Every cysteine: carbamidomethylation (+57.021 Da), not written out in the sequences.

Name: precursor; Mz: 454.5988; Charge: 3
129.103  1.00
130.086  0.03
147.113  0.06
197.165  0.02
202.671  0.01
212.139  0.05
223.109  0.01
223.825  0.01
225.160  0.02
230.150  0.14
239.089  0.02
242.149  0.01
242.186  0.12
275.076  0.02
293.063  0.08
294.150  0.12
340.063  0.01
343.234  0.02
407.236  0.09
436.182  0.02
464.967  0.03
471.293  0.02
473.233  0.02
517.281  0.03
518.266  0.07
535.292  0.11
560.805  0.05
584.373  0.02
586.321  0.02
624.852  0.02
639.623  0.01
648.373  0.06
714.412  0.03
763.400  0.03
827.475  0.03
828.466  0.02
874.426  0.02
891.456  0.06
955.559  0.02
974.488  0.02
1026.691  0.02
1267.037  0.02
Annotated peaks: 147.113 -> y1 +K, 294.150 -> y2 +M(ox), 407.236 -> y3 +I, 535.292 -> y4 +Q, 648.373 -> y5 +I, 763.400 -> y6 +D, 891.456 -> y7 +Q, 560.805 -> y9^2+ +TK, 624.852 -> y10^2+ +K, 242.186 -> b2 +IK, 343.234 -> b3 +T, 714.412 -> b6 +KQD, 955.559 -> b8 +IQ, 129.103 -> y1-H2O, 130.086 -> y1-NH3, 230.150 -> y2-CH4SO, 471.293 -> y4-CH4SO, 517.281 -> y4-H2O, 518.266 -> y4-NH3, 584.373 -> y5-CH4SO, 874.426 -> y7-NH3, 225.160 -> b2-NH3, 473.233 -> int. TKQD
Putative peptide: IKTKQDIQIM(ox)K 0.99
Chemical formula: C59H108N16O18S | Calculated monoisotopic mass: 1360.7748 Da | Cleavages seen: 10 of 10

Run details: Sample origin: Homo sapiens. Proteins were cut into peptides with trypsin. For these spectra the fragmentation method was HCD.